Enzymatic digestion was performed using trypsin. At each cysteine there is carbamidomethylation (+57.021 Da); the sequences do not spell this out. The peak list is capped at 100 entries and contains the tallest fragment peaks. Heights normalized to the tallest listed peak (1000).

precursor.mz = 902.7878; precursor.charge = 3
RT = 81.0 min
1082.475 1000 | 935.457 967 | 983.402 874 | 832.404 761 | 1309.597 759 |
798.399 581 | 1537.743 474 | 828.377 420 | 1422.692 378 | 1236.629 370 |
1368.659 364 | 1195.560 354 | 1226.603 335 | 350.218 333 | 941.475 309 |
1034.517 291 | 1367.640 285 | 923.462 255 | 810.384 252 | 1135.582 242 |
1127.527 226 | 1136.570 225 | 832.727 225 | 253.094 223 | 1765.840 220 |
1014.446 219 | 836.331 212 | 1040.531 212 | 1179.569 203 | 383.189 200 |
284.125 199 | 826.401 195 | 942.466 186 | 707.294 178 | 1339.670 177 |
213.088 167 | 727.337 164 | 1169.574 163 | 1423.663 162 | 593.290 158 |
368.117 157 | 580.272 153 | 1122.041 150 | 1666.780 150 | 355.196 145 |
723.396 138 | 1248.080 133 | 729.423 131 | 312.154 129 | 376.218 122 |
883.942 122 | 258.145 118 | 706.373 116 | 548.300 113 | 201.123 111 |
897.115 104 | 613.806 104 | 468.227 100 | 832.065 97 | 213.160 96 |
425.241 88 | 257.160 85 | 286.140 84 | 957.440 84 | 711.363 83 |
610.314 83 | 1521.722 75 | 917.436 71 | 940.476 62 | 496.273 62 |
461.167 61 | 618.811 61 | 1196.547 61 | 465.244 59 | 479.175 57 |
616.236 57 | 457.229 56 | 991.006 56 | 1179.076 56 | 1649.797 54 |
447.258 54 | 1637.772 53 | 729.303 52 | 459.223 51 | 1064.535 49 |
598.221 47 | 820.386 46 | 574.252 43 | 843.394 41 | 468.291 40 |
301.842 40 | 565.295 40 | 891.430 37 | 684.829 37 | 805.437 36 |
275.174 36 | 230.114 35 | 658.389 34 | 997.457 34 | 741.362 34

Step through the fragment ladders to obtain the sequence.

The precursor appears at m/z 902.7878 with charge 3+; its neutral mass is 2705.342 Da.

y ladder (C-terminus first), start = water + proton (19.018):
y2 275.174: +256.156 = a mass that would fit K + Q
y3 376.218: +101.044 = T
y4 447.258: +71.040 = A
y5 548.300: +101.042 = T
y6 711.363: +163.063 = Y
y7 798.399: +87.036 = S
y8 935.457: +137.058 = H
y9 1034.517: +99.060 = V
y10 1135.582: +101.065 = T
y11 1236.629: +101.047 = T
How far from the last y ion to MH+? 1469.72 = unidentified residues

The b series goes from the N-terminus, and its starting value is a proton (1.007):
b2 213.160: +212.153 = a mass that would fit L/I + V
b3 350.218: +137.058 = H
b4 465.244: +115.026 = D
b5 580.272: +115.028 = tentatively D
b6 727.337: +147.065 = F
b7 828.377: +101.040 = T
b8 941.475: +113.098 = L/I
b9 1040.531: +99.056 = V
b10 1169.574: +129.043 = E
b11 1226.603: +57.029 = G
b12 1339.670: +113.067 = L/I

Joining the ladders at b 1339.670 and y 1236.629: 131.06 = M

From these steps alone: [212.153 Da]HD[115.028 Da]FTLVEGLMTTVHSYTAT[256.156 Da]. Each L may be isoleucine.

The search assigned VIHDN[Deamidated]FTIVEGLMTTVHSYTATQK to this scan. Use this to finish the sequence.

Gap 212.153 -> VI (212.152)
Gap 115.028 -> N[Deamidated] (115.027)
Gap 256.156 -> QK (256.154)
Peptide mass: 2705.337 Da (calculated).

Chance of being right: 98%
Interpreted peaks:
- 201.123: int TV
- 213.160: b2
- 230.114: int TQ
- 253.094: int HD
- 257.160: y2-H2O
- 258.145: y2-NH3
- 275.174: y2
- 286.140: int VEG
- 350.218: b3
- 368.117: int HDN[Deamidated]
- 376.218: y3
- 447.258: y4
- 459.223: y8-H2O²⁺
- 465.244: b4
- 468.227: y8²⁺
- 479.175: int DN[Deamidated]FT
- 548.300: y5
- 580.272: b5
- 613.806: b11²⁺
- 618.811: y11²⁺
- 711.363: y6
- 727.337: b6
- 798.399: y7
- 810.384: b7-H2O
- 828.377: b7
- 832.065: y22³⁺
- 897.115: p-NH3³⁺
- 917.436: y8-H2O
- 923.462: b8-H2O
- 935.457: y8
- 941.475: b8
- 1034.517: y9
- 1040.531: b9
- 1122.041: b20-NH3²⁺
- 1135.582: y10
- 1169.574: b10
- 1179.076: y21²⁺
- 1226.603: b11
- 1236.629: y11
- 1339.670: b12
- 1367.640: y12
- 1537.743: y14
- 1649.797: y15-NH3
- 1666.780: y15